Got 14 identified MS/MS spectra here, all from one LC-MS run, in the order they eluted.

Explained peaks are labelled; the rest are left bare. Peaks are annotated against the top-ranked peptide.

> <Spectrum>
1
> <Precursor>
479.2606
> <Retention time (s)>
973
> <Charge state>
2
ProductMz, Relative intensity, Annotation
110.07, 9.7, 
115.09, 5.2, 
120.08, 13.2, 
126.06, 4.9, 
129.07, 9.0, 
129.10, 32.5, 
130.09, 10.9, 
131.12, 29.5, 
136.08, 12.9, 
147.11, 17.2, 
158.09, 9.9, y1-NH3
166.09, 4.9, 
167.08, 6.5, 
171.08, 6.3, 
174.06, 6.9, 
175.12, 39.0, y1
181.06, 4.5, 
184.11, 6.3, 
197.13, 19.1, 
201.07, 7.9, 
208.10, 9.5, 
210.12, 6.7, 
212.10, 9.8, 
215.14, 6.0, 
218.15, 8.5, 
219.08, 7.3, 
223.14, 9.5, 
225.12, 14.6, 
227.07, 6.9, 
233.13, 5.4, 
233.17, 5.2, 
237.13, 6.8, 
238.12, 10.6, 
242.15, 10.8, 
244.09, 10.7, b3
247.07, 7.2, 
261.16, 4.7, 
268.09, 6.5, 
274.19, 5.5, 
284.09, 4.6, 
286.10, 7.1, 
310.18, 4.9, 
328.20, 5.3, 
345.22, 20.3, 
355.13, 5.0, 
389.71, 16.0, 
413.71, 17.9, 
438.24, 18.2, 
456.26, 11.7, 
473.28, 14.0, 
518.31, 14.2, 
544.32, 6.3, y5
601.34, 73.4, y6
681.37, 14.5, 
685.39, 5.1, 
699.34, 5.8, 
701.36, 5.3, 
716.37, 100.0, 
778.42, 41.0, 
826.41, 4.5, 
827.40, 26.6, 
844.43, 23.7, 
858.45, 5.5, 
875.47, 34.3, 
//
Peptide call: GEGLGGQALR
Reliability: very likely, 85%
Chemical formula: C39H68N14O14; Explained intensity: 16%; Protein: Pericentrin (Pcnt, P48725); Neutral mass: 956.507 Da
Probably co-isolated: MDSTEPPYSQKR [z=3] - 247.07 is b2, 518.31 is y4, 681.37 is y5, 778.42 is y6, 875.47 is y7

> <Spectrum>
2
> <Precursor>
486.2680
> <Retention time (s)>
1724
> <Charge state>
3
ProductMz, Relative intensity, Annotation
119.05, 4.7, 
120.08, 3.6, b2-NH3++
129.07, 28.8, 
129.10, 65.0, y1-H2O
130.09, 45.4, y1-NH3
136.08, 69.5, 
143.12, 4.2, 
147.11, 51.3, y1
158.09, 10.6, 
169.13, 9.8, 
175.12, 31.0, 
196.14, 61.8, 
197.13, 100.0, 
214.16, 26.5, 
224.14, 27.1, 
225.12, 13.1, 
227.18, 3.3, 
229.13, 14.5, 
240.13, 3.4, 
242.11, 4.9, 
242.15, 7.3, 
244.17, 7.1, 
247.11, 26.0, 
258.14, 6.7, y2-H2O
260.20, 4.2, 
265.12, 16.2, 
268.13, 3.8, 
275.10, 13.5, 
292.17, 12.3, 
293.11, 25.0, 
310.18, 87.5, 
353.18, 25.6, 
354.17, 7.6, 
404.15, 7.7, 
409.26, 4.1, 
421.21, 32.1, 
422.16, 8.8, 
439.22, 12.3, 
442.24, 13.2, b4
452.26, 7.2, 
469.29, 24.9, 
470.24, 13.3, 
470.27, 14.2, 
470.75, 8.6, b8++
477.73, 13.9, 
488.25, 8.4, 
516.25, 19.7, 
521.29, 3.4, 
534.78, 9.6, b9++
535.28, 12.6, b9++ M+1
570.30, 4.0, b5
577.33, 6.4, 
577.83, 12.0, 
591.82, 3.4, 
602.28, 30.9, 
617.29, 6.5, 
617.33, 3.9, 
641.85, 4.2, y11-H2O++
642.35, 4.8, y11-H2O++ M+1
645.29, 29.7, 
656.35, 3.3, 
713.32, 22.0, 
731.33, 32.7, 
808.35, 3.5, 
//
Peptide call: RVADQVRDQLEK
Reliability: very likely, 90%
Chemical formula: C60H105N21O21; Explained intensity: 19%; Protein: Myosin-14 (Myh14, Q6URW6); Neutral mass: 1455.782 Da

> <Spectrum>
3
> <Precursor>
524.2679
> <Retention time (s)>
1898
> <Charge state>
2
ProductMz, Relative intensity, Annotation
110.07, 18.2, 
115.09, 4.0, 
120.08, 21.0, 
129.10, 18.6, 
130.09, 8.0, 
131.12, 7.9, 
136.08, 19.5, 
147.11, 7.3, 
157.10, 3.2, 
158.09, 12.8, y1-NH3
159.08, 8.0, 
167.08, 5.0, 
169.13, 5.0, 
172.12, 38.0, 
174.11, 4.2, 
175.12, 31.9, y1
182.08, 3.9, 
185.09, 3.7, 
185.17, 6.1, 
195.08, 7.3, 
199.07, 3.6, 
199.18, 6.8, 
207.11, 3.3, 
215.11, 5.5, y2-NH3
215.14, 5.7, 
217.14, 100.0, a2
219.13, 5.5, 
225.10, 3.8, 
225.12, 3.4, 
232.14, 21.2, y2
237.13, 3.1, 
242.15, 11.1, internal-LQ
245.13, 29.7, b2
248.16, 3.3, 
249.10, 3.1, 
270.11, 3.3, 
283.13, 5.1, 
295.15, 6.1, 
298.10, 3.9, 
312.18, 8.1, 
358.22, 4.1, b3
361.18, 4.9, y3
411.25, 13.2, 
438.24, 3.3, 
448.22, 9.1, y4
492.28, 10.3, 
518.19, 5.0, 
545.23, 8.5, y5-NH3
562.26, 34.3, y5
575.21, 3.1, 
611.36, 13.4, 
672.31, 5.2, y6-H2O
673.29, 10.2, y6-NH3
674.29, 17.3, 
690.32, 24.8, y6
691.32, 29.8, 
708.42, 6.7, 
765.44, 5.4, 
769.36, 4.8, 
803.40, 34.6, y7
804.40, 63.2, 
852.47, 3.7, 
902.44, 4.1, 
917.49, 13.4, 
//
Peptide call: MLLQNSEGR
Reliability: near certain, 99%
Chemical formula: C42H74N14O15S; Explained intensity: 43%; Protein: U5 small nuclear ribonucleoprotein 200 kDa helicase (Snrnp200, Q6P4T2); Neutral mass: 1046.521 Da

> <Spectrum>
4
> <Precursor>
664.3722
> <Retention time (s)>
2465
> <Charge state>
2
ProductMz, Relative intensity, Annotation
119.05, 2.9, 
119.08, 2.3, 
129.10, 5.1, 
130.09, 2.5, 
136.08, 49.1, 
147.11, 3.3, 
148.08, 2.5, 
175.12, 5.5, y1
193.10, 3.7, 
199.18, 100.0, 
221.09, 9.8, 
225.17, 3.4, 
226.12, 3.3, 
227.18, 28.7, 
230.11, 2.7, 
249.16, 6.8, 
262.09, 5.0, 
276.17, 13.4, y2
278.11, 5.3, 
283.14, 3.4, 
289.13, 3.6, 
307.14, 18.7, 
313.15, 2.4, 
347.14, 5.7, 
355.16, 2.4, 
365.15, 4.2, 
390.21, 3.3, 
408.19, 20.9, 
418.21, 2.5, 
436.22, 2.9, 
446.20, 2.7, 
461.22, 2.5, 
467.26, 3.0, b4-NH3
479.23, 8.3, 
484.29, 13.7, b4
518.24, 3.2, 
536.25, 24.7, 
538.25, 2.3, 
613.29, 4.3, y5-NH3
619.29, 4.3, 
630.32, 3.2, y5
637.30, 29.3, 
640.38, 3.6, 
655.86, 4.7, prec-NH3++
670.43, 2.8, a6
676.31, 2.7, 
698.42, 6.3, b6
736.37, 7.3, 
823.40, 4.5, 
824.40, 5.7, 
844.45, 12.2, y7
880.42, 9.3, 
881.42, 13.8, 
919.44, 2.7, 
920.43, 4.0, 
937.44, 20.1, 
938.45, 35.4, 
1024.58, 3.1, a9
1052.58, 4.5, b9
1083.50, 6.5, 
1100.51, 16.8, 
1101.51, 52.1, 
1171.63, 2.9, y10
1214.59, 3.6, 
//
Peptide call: RLVDTLPQETR
Reliability: very likely, 90%
Chemical formula: C56H98N18O19; Explained intensity: 12%; Protein: Uteroglobin (Scgb1a1, Q06318); Neutral mass: 1326.730 Da
Probably co-isolated: IIYGGSVTGATC(+57.02)K [z=2] - 147.11 is y1, 227.18 is b2, 307.14 is y2, 408.19 is y3, 479.23 is y4, 536.25 is y5, 637.30 is y6, 736.37 is y7, 823.40 is y8, 880.42 is y9, 937.44 is y10, 1100.51 is y11

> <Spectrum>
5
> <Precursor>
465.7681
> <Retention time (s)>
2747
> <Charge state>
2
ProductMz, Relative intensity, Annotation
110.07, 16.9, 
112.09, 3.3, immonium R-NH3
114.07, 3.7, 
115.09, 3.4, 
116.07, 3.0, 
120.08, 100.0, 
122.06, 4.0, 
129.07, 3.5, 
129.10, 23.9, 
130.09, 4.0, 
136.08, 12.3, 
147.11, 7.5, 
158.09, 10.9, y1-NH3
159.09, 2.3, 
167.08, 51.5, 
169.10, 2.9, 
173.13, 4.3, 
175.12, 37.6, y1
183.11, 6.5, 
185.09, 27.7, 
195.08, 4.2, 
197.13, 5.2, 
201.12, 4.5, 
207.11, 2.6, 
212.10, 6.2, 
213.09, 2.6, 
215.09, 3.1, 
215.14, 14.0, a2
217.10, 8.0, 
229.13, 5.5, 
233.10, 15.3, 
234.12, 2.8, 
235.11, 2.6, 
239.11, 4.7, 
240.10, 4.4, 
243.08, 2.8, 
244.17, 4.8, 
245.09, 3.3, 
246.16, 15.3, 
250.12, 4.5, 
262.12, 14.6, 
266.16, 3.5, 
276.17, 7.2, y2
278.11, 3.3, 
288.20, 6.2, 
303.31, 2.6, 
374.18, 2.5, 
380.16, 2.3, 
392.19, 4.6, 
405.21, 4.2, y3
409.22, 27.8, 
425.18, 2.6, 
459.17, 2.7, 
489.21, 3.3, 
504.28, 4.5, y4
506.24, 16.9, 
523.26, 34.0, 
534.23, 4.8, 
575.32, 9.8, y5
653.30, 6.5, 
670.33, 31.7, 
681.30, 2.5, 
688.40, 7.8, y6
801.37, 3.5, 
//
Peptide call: EILAVETR
Reliability: very likely, 90%
Chemical formula: C40H71N11O14; Explained intensity: 15%; Protein: Tectonic-2 (Tctn2, Q2MV57); Neutral mass: 929.522 Da

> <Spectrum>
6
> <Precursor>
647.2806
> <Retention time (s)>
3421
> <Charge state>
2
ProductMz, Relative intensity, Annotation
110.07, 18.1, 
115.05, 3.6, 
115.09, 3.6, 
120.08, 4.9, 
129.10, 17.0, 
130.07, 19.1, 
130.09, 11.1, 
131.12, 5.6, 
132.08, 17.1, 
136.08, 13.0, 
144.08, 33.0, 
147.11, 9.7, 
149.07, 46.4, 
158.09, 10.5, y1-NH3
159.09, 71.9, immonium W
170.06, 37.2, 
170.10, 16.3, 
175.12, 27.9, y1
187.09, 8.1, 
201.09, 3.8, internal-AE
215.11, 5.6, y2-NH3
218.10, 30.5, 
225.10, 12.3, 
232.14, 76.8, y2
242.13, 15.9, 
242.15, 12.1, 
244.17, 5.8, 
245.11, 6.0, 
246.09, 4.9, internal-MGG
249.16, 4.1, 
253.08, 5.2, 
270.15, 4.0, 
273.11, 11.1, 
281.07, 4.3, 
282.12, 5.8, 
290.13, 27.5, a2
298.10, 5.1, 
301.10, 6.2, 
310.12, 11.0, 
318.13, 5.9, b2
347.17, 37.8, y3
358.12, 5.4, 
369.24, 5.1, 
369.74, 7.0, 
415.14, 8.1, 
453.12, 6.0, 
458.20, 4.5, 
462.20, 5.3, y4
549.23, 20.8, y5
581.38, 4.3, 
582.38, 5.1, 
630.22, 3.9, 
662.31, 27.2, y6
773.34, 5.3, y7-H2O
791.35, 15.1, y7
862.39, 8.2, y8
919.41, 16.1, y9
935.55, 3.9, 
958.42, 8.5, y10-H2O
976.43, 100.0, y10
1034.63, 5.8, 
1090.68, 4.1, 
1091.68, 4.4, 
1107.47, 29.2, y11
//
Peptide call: WMGGAELSDDGR
Reliability: near certain, 99%
Chemical formula: C53H80N16O20S; Explained intensity: 52%; Protein: Prolyl endopeptidase (Prep, Q9QUR6); Neutral mass: 1292.547 Da

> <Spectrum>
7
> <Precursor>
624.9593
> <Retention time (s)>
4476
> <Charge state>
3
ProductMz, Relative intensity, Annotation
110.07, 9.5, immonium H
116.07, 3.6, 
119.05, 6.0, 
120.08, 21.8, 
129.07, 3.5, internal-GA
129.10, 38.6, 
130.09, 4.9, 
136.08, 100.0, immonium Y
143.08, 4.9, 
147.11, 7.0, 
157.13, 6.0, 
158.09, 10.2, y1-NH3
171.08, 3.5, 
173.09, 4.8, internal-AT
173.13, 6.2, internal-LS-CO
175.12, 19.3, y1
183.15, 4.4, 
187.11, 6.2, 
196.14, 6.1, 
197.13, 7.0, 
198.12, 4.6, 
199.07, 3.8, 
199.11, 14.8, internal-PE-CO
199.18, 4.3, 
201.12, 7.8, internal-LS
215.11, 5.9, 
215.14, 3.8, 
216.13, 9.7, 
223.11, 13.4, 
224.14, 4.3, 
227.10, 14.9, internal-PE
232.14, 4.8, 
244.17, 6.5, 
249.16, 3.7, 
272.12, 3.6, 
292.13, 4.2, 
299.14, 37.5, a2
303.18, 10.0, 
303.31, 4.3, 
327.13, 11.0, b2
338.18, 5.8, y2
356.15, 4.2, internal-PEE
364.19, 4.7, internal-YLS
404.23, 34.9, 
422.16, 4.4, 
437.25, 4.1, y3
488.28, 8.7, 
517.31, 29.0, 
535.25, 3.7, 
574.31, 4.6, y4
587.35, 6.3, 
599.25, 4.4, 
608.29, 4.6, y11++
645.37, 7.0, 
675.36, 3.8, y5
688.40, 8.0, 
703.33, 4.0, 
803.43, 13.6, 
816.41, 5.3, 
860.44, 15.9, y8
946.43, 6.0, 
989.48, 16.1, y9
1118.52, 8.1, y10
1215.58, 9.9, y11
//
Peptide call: YYLSMPEEGGATHVYR
Reliability: near certain, 99%
Chemical formula: C84H121N21O26S; Explained intensity: 48%; Protein: A-kinase-interacting protein 1 (Akip1, Q9JJR5); Neutral mass: 1871.856 Da

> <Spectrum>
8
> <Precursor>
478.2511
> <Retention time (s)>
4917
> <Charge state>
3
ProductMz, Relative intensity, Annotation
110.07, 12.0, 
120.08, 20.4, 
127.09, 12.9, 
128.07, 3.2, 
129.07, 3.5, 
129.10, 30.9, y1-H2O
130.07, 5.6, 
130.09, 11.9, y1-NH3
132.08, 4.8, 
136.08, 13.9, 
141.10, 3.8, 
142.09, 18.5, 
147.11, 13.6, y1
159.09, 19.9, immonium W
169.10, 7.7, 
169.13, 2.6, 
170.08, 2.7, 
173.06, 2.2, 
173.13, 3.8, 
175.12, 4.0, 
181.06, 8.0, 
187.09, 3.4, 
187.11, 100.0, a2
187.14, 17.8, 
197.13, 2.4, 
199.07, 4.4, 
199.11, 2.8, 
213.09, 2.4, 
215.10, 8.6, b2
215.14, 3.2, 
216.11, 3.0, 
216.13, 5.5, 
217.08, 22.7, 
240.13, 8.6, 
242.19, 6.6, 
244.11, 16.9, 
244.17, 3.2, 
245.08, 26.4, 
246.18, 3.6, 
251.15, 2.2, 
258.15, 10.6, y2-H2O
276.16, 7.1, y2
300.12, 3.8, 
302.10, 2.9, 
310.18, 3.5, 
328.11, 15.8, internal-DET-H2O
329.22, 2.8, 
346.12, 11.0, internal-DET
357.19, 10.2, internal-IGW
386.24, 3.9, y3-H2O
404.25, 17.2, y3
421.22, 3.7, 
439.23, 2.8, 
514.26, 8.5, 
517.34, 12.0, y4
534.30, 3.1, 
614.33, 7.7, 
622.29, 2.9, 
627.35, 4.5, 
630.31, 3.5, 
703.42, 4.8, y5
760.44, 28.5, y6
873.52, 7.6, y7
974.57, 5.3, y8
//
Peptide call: DVDETIGWIKEK
Reliability: near certain, 99%
Chemical formula: C64H101N15O22; Explained intensity: 50%; Protein: Spectrin alpha chain, non-erythrocytic 1 (Sptan1, P16546); Neutral mass: 1431.731 Da

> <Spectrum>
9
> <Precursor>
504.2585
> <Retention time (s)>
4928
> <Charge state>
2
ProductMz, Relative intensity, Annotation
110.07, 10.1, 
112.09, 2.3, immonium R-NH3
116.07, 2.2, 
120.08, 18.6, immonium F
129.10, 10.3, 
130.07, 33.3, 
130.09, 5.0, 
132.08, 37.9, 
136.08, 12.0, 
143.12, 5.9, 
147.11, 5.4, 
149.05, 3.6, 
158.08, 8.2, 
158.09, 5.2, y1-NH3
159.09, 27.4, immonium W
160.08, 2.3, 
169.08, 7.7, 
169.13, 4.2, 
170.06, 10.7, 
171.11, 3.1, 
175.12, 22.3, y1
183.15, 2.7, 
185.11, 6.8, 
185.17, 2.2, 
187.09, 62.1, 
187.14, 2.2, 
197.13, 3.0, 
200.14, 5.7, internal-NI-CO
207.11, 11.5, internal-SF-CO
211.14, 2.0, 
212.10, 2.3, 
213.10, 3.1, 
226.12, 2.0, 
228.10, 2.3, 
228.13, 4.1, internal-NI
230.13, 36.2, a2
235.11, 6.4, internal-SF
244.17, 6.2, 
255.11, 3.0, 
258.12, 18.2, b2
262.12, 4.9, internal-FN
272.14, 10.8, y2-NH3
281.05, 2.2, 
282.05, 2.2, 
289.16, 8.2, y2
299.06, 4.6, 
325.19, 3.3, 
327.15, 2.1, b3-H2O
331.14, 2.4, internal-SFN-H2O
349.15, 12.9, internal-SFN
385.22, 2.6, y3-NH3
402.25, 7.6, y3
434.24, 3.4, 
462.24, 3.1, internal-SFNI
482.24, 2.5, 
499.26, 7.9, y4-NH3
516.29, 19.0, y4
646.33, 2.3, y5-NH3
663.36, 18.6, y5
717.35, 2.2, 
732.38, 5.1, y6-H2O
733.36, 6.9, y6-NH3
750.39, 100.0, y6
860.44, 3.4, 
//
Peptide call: AWSFNINR
Reliability: near certain, 99%
Chemical formula: C46H66N14O12; Explained intensity: 57%; Protein: NAD kinase 2, mitochondrial (Nadk2, Q8C5H8); Neutral mass: 1006.502 Da

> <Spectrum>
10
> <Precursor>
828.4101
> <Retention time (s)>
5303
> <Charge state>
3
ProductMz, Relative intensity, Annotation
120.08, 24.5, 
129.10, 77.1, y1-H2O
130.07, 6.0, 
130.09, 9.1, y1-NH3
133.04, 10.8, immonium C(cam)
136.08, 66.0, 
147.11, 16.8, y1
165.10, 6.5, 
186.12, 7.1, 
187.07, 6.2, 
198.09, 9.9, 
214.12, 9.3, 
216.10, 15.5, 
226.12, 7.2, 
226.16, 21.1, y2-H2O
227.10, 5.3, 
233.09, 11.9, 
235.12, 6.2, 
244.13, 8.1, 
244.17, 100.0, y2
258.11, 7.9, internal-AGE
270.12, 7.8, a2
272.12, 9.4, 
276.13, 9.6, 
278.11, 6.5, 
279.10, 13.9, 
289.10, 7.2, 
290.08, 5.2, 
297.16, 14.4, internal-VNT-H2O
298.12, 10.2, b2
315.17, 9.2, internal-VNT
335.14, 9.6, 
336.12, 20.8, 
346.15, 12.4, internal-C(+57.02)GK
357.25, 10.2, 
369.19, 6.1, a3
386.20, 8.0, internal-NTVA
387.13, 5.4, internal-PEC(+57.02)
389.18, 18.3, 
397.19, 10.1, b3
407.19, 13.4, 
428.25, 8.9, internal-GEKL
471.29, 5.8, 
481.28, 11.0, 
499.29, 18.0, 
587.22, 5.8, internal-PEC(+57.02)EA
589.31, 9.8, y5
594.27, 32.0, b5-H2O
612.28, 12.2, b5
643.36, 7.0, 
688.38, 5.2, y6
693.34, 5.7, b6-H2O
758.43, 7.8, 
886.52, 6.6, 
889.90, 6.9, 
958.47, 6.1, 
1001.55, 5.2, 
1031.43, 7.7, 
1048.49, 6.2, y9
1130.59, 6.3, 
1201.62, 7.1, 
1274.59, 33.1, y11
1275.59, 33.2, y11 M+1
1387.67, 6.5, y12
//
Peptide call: (-17.03)-QWVNTVAGEKLPEC(+57.02)EAVC(+57.02)GKPK
Reliability: very likely, 90%
Chemical formula: C108H171N29O34S2; Explained intensity: 54%; Protein: Haptoglobin (Hp, Q61646); Neutral mass: 2482.208 Da

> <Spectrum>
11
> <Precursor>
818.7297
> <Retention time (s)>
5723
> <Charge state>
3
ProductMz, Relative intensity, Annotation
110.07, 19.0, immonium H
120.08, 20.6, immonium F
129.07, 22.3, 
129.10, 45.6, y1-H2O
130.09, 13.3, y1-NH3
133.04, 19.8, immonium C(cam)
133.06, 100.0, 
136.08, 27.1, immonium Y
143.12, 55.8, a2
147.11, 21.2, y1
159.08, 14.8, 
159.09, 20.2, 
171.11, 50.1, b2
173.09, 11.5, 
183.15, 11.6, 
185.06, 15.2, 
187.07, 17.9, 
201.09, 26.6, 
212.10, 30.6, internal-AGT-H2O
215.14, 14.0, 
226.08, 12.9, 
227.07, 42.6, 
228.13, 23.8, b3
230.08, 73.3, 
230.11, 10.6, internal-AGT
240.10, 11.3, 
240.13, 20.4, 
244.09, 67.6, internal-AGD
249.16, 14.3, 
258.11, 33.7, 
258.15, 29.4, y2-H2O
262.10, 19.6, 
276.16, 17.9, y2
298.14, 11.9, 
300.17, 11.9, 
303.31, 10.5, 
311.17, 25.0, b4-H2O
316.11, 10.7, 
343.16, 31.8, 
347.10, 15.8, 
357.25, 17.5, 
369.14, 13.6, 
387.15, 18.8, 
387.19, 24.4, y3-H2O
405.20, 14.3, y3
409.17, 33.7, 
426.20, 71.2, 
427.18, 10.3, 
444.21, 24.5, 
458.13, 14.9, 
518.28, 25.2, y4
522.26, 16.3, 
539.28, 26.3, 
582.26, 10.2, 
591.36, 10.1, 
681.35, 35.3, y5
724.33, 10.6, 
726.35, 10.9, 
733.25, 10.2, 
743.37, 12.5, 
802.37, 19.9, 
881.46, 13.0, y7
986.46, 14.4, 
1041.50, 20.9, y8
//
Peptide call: VAGTASGTQHAGDFIC(+57.02)TVYLEEK
Reliability: very likely, 90%
Chemical formula: C106H164N28O37S; Explained intensity: 40%; Protein: Arf-GAP with Rho-GAP domain, ANK repeat and PH domain-containing protein 1 (Arap1, Q4LDD4); Neutral mass: 2453.167 Da

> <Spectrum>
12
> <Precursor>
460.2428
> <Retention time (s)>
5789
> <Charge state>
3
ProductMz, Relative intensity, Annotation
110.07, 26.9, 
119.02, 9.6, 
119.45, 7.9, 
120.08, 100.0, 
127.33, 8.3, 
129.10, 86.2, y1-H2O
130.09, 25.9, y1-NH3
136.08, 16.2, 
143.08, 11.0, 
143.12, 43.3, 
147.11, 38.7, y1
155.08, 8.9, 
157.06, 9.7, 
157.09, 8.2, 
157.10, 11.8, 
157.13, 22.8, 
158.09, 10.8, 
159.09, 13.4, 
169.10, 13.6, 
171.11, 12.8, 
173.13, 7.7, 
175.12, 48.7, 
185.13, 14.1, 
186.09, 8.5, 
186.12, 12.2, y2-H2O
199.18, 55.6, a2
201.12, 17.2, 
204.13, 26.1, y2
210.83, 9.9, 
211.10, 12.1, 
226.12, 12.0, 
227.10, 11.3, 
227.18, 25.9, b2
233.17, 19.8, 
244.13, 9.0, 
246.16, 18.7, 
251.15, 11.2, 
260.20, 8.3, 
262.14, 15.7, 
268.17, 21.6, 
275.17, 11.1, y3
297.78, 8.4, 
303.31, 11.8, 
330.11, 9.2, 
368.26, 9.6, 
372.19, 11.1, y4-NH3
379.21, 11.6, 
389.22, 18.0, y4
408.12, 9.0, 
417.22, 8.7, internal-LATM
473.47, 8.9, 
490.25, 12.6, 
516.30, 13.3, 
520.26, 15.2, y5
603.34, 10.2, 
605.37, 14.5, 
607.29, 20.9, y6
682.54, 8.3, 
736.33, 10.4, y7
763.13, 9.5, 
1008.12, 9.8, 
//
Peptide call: LLLATMESMNAGK
Reliability: near certain, 99%
Chemical formula: C58H103N15O19S2; Explained intensity: 33%; Protein: Aldehyde dehydrogenase, cytosolic 1 (Aldh1a7, O35945); Neutral mass: 1377.707 Da

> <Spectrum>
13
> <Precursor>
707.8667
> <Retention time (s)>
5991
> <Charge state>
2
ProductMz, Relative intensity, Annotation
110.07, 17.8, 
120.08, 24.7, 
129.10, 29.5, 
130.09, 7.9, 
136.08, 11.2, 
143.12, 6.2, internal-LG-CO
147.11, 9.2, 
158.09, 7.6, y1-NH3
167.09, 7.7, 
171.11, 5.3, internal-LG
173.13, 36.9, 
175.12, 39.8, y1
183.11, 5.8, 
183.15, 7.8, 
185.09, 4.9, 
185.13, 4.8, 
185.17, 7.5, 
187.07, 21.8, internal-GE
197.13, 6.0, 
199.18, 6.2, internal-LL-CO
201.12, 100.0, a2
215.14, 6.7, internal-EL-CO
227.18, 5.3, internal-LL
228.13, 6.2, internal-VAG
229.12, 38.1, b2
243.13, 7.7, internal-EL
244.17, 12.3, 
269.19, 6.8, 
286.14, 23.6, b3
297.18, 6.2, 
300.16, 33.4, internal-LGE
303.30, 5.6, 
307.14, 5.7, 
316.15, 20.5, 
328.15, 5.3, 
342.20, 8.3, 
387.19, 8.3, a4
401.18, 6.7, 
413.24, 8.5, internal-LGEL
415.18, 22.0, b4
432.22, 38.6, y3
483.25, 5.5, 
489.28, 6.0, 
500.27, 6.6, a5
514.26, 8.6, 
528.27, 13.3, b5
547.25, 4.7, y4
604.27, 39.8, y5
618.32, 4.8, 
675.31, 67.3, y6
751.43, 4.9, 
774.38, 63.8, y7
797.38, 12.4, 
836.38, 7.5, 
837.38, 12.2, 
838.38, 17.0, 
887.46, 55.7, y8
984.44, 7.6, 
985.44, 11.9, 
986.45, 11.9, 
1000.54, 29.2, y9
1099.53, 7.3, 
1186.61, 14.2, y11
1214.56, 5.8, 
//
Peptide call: DLGELLVAGDQER
Reliability: near certain, 99%
Chemical formula: C59H99N17O23; Explained intensity: 64%; Protein: Leucine-rich repeat-containing protein 45 (Lrrc45, Q8CIM1); Neutral mass: 1413.719 Da

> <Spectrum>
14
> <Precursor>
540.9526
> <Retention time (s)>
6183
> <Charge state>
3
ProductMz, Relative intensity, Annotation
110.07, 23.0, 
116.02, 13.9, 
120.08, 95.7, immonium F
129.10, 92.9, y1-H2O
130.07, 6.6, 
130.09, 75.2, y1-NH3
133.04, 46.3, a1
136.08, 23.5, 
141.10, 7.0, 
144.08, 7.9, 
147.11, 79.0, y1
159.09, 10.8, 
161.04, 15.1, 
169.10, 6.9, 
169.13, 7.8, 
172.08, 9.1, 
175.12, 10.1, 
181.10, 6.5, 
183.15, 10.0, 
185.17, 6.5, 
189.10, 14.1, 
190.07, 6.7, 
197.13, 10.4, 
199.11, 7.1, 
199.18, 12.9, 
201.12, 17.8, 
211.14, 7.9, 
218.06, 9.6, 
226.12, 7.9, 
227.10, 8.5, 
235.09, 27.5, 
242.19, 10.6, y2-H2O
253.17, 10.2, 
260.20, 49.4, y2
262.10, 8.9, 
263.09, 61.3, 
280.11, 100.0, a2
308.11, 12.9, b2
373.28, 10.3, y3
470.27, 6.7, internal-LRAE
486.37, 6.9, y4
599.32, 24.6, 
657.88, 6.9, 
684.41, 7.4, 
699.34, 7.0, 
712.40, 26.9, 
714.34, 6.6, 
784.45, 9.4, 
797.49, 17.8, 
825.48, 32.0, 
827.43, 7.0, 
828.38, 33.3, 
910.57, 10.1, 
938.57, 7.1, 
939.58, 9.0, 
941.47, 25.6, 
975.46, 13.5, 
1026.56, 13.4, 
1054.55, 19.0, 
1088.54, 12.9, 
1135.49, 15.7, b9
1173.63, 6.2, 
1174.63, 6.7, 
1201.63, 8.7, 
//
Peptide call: C(+57.02)FNDLRAEELLLK
Reliability: very likely, 90%
Chemical formula: C71H117N19O22S; Explained intensity: 47%; Protein: Caspase-6 (Casp6, O08738); Neutral mass: 1619.836 Da

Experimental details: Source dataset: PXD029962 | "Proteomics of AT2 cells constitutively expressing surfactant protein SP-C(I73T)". The sample was prepared from Mus musculus. Experimental condition: strain: C57BL/6J; material: isolated lung alveolar type 2 cells; genotype: wild type (WT/CreERT). Protease: trypsin. Spectra from Q Exactive HF, fragmentation method HCD.